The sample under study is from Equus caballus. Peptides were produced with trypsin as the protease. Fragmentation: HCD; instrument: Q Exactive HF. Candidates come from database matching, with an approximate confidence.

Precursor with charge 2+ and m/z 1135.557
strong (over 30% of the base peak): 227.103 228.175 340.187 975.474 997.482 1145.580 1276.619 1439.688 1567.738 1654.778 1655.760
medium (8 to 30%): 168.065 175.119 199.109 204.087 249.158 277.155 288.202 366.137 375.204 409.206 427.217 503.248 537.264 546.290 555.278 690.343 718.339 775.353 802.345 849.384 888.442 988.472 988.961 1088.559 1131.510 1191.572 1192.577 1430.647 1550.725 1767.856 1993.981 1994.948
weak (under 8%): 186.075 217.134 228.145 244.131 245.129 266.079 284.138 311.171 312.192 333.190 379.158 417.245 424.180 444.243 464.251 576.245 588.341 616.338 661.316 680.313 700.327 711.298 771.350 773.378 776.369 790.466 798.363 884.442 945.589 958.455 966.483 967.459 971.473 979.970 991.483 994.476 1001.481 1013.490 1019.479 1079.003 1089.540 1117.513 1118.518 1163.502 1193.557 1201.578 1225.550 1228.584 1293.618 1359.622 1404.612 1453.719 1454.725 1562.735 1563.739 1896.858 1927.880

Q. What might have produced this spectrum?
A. LYPELSQYMGLSLNDEEIR [high]

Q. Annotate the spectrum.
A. 175.119 [y1] | 199.109 [internal-PE-CO] | 227.103 [internal-PE] | 249.158 [a2] | 277.155 [b2] | 288.202 [y2] | 340.187 [internal-PEL] | 417.245 [y3] | 427.217 [internal-PELS] | 503.248 [b4] | 546.290 [y4] | 555.278 [internal-PELSQ] | 588.341 [a5] | 616.338 [b5] | 661.316 [y5] | 718.339 [internal-PELSQY] | 775.353 [y6] | 884.442 [y15++] | 888.442 [y7] | 958.455 [y8-NH3] | 975.474 [y8] | 988.472 [y17-H2O++] | 988.961 [y17-NH3++] | 994.476 [b8] | 997.482 [y17++] | 1079.003 [y18++] | 1088.559 [y9] | 1145.580 [y10] | 1276.619 [y11] | 1439.688 [y12] | 1550.725 [y13-NH3] | 1567.738 [y13] | 1654.778 [y14] | 1767.856 [y15]

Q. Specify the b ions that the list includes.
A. b2, b4, b5 and b8.

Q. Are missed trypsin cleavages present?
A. Zero missed sites.